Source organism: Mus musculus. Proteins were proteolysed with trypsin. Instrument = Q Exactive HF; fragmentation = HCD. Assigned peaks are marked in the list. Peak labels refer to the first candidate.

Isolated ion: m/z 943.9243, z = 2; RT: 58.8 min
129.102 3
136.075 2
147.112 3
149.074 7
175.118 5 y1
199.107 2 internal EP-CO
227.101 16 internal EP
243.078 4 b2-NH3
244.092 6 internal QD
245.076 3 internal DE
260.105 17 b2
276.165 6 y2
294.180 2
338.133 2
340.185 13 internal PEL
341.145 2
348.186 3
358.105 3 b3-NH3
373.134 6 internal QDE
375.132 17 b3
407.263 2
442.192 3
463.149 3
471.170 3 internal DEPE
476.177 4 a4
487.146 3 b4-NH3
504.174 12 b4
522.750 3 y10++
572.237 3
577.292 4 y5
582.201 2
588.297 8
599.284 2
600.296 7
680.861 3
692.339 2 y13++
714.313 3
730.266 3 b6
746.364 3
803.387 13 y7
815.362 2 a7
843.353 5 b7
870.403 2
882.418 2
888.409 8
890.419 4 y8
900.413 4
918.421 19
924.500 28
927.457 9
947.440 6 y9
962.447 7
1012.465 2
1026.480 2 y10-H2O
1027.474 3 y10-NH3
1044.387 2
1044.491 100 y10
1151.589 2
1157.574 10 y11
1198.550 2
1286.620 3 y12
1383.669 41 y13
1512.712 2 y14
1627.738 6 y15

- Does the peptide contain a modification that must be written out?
  None.

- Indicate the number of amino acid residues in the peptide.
  The peptide is 17 residues long.

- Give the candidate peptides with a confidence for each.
  1. MQDEPELPGSPEATETR: 0.99

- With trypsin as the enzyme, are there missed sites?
  No, none.